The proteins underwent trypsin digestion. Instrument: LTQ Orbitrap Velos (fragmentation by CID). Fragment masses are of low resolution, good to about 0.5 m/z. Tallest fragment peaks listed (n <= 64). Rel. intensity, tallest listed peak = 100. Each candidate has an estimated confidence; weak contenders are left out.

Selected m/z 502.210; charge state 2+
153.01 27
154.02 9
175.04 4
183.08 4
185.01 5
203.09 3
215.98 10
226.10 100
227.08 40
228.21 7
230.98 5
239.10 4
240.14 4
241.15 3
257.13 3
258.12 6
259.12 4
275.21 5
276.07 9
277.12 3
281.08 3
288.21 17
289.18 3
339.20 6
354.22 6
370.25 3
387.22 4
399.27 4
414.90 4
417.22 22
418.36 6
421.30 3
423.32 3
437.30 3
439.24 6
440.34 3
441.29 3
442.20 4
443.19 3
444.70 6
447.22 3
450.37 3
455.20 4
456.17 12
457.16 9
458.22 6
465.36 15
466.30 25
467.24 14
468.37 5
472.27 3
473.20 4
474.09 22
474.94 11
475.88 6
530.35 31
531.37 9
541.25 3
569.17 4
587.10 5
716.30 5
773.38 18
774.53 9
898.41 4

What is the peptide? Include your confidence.
DDY[Phospho]IELR 99%

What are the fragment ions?
175.04 y1 | 203.09 a2 | 230.98 b2 | 288.21 y2 | 387.22 y5 2+ | 399.27 y3-H2O | 417.22 y3 | 418.36 y3 isotope | 444.70 y6 2+ | 456.17 b3-H2O | 474.09 b3 | 530.35 y4 | 531.37 y4 isotope | 569.17 b4-H2O | 587.10 b4 | 716.30 b5 | 773.38 y5 | 774.53 y5 isotope

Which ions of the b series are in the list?
b2, b3, b4 and b5.

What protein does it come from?
m7GpppN-mRNA hydrolase (DCP2, Q8IU60), residues 160 to 166.

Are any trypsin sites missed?
Missed cleavages: none.